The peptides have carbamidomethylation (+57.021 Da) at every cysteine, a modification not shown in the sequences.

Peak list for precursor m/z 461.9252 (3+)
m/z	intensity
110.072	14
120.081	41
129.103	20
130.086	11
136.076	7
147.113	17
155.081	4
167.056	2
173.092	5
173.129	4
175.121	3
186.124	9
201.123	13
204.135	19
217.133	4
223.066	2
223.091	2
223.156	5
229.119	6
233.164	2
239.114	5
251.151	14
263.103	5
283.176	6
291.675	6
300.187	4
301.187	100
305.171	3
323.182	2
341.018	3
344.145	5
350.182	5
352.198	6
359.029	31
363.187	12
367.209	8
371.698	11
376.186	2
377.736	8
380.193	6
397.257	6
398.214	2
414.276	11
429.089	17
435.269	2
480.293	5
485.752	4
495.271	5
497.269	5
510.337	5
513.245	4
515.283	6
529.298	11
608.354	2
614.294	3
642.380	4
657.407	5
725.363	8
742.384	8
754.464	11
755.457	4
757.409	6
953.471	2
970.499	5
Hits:
#1 KTHLFDIDIPGK (firm, 99%)
Molecular formula: C64H102N16O18
Calculated monoisotopic mass: 1382.7558 Da
Matched intensity: 69%
Backbone bonds with an ion: 9 of 11
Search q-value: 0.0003
Precursor neutral mass: 1382.754 Da
Fragment assignments: 301.187 = y3+, 120.081 = imm F, 129.103 = y1-H2O+, 204.135 = y2+, 147.113 = y1+, 110.072 = imm H, 251.151 = internal HL, 201.123 = internal DI-CO, 363.187 = b6-NH3++, 529.298 = y5+, 371.698 = b6++, 130.086 = y1-NH3+, 186.124 = y2-H2O+, 742.384 = b6+, 367.209 = b3+, 725.363 = b6-NH3+, 229.119 = internal DI, 757.409 = y7+, 352.198 = internal THL, 283.176 = y3-H2O+, 350.182 = b3-NH3+, 480.293 = b4+, 263.103 = internal FD, 970.499 = b8+, 344.145 = internal DID, 223.156 = internal HL-CO, 239.114 = internal TH, 155.081 = internal PG, 642.380 = y6+, 485.752 = b8++, 513.245 = internal HLFD, 376.186 = internal LFD, 953.471 = b8-NH3+

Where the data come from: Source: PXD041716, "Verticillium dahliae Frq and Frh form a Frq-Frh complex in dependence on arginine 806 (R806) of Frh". Taxonomy: Verticillium dahliae JR2. Sample details: strain: JR2; material: mycelium; medium: simulated xylem medium (liquid); time: 2 days. Proteins were subjected to digestion with trypsin. Acquisition: HCD on Q Exactive HF.